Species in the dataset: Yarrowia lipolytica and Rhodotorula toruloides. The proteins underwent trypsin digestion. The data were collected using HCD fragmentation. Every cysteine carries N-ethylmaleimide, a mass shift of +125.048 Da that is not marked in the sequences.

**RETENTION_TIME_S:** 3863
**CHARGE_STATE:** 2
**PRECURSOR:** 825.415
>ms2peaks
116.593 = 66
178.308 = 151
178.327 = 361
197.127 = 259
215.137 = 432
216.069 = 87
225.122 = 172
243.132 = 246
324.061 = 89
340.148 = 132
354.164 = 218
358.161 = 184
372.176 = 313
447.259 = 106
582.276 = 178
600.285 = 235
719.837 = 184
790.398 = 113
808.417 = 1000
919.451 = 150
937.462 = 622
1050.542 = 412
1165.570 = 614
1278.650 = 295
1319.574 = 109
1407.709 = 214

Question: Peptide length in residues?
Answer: Residues: 14.

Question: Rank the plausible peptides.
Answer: EIELDIEPTYTAQK
Estimated probability: 99%

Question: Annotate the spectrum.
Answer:
* 215.137 = a2
* 225.122 = b2-H2O
* 243.132 = b2
* 340.148 = internal ELD-H2O
* 354.164 = b3-H2O
* 358.161 = internal ELD
* 372.176 = b3
* 447.259 = y4
* 582.276 = b5-H2O
* 600.285 = b5
* 790.398 = y7-H2O
* 808.417 = y7
* 919.451 = y8-H2O
* 937.462 = y8
* 1050.542 = y9
* 1165.570 = y10
* 1278.650 = y11
* 1407.709 = y12

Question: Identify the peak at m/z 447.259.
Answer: The ion y4 accounts for m/z 447.259: the last 4 residues (TAQK), charge 1+.

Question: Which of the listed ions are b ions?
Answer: b2, b3 and b5.

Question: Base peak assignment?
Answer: Peak at m/z 808.417, assigned y7: the last 7 residues (PTYTAQK), charge 1+.